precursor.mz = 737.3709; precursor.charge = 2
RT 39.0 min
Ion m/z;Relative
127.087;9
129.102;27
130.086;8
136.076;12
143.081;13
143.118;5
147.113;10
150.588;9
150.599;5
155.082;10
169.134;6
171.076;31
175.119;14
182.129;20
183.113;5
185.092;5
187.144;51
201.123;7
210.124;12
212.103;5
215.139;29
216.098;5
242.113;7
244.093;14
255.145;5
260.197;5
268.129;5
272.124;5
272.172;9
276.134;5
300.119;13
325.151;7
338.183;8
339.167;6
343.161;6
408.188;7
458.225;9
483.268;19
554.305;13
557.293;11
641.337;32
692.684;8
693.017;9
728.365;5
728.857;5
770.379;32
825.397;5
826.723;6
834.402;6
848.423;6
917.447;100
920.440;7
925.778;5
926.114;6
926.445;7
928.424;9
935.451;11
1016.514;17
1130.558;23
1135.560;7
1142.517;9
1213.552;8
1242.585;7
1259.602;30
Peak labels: 917.447 -> y8+; 187.144 -> a2+; 641.337 -> y6+; 770.379 -> y7+; 1259.602 -> y11+; 215.139 -> b2+; 1130.558 -> y10+; 483.268 -> y4+; 1016.514 -> y9+; 175.119 -> y1+; 244.093 -> internal EN; 554.305 -> y5+; 557.293 -> b5+; 272.172 -> y2+; 458.225 -> b4+; 1242.585 -> y11-NH3+; 325.151 -> internal ENV-H2O; 920.440 -> b8+; 343.161 -> internal ENV; 212.103 -> internal PN; 216.098 -> internal EN-CO; 728.857 -> p-NH3++; 255.145 -> y2-NH3+; 728.365 -> p-H2O++
Proposed sequence: TIENVFESAPNPR [0.99]
Modifications: none | Monoisotopic mass: 1472.7260 Da | Error: +0.9 ppm | Share of listed intensity explained: 56% | Bonds covered: 10 of 12 | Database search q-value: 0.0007 | Source protein: Collagen alpha-3(VI) chain (COL6A3, P12111) | Protein positions: 2722-2734 | Species: Homo sapiens | Measured neutral mass: 1472.727 Da

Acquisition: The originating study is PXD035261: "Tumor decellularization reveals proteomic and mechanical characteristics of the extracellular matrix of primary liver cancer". Taxon: Homo sapiens. Proteins were subjected to digestion with trypsin. The instrument was Orbitrap Fusion Lumos, and the fragmentation method was HCD.